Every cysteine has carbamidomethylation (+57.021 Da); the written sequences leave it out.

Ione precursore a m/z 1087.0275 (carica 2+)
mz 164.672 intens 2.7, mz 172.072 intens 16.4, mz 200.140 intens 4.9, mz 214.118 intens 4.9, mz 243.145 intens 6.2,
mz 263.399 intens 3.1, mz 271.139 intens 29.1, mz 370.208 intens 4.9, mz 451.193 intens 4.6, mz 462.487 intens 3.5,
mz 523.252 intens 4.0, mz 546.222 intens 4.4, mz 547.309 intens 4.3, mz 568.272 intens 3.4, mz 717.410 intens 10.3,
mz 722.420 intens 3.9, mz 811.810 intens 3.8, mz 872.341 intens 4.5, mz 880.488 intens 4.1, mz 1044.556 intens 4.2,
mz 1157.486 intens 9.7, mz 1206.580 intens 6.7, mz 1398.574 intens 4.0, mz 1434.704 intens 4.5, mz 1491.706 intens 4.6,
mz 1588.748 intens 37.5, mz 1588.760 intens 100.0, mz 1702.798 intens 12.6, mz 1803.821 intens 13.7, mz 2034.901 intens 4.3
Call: GNVVTNPGDLM(+31.99)YYGIDATIK
Chance of being right: 0.90
Other candidates: none
Chemical formula: C95H149N23O33S | Calculated monoisotopic mass: 2172.0409 Da | Mass error: -0.2 ppm | Explained intensity: 71% | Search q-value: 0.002 | Protein match: Thrombospondin type 3 repeat-containing protein (SAMN05444388_109118, A0A1M5S404) | Location: 111-130 | Organism: Flavobacterium johnsoniae | Precursor neutral mass: 2172.040 Da | Order taken from the database: G1-N2, D9-L10, M11-Y12, G14-I15, D16-K20
Assigned peaks: b2 = 172.072; int NV = 214.118; a3 = 243.145; b3 = 271.139; b4 = 370.208; int PGDLM(+31.99) = 546.222; y5 = 547.309; b6-17 = 568.272; y7 = 717.410; y8 = 880.488; y10 = 1206.580; y12 = 1434.704; y13 = 1491.706; y14 = 1588.760; y15 = 1702.798; y16 = 1803.821

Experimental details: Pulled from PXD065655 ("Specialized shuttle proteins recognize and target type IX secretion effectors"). The origin of the sample is Flavobacterium johnsoniae. Recorded for this sample: strain: CJ1827 (streptomycin-resistant derivative of ATCC 17061); material: cell lysate; medium: Casitone Yeast Extract (CYE); extract: anti-GFP co-immunoprecipitation after DSSO cross-linking. Proteolysis: trypsin. Instrument: Q Exactive Plus. Note that fragments of known charge are reported as if singly charged.